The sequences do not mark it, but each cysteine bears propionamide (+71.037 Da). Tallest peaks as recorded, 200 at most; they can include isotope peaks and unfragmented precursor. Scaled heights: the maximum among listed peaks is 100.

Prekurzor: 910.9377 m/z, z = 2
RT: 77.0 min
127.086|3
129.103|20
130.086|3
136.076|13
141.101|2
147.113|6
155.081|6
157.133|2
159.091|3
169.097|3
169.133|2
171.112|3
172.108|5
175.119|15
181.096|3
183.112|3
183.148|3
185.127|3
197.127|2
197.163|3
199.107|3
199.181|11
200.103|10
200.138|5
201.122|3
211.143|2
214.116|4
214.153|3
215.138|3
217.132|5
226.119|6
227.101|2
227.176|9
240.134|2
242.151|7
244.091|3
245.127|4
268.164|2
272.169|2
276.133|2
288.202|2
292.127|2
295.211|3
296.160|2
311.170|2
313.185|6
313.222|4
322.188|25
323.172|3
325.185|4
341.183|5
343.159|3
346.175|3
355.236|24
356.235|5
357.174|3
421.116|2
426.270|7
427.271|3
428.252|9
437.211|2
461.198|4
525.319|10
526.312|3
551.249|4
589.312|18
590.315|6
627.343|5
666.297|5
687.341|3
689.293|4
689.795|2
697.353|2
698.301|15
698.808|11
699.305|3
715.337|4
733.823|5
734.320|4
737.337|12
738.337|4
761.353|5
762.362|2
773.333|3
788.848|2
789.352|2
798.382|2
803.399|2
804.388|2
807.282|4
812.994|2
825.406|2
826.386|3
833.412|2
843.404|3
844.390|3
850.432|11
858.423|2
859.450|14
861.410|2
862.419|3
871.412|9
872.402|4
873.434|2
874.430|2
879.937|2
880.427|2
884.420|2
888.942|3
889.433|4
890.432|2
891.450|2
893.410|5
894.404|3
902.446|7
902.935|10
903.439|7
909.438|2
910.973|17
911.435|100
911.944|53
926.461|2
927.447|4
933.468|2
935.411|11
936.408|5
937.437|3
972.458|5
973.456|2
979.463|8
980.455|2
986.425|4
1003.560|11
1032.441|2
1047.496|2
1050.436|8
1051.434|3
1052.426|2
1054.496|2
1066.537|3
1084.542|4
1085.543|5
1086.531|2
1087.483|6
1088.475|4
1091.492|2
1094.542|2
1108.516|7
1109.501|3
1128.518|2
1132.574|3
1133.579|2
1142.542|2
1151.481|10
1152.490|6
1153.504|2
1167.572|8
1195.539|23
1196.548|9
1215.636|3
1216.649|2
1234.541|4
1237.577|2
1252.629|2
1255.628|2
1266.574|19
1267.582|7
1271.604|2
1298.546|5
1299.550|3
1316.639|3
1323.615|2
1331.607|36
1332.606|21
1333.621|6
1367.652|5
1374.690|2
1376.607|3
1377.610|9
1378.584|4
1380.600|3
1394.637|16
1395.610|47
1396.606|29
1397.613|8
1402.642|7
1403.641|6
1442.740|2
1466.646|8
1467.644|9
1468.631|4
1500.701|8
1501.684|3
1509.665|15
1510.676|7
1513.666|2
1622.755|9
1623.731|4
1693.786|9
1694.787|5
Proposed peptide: LLQAPFTDCGDGPM[Oxidation]LR
Reliability: 0.99
Elemental formula: C78H125N21O25S2 | Precursor mass error: +0.6 ppm | Matched intensity: 33% | Source protein: Inositol 1,4,5-trisphosphate-gated calcium channel ITPR1 (ITPR1, Q14643) | Location: 522-537 | Organism: Homo sapiens | Precursor neutral mass: 1819.861 Da
Annotation: 175.12 y1, 199.18 a2, 227.18 b2, 288.20 y2, 313.19 internal LQA, 346.18 internal PFT, 355.24 b3, 426.27 b4, 427.27 b4 isotope, 589.31 y5, 590.32 y5 isotope, 689.29 y12-H2O++, 689.80 y12-H2O++ isotope, 698.30 y12++, 698.81 y12++ isotope, 699.31 y12++ 2nd isotope, 733.82 y13++, 734.32 y13++ isotope, 761.35 y7, 762.36 y7 isotope, 788.85 y14-H2O++, 789.35 y14-H2O++ isotope, 871.41 y8-CH4SO, 935.41 y8, 936.41 y8 isotope, 1032.44 y9-H2O, 1050.44 y9, 1051.43 y9 isotope, 1087.48 y10-CH4SO, 1151.48 y10, 1152.49 y10 isotope, 1298.55 y11, 1299.55 y11 isotope, 1331.61 y12-CH4SO, 1332.61 y12-CH4SO isotope, 1333.62 y12-CH4SO 2nd isotope, 1377.61 y12-H2O, 1378.58 y12-NH3, 1395.61 y12, 1396.61 y12 isotope, 1397.61 y12 2nd isotope, 1402.64 y13-CH4SO, 1403.64 y13-CH4SO isotope, 1466.65 y13, 1467.64 y13 isotope

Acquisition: Sample species: Homo sapiens. The enzyme used for digestion was trypsin. The instrument was Q Exactive HF, and the fragmentation method was HCD.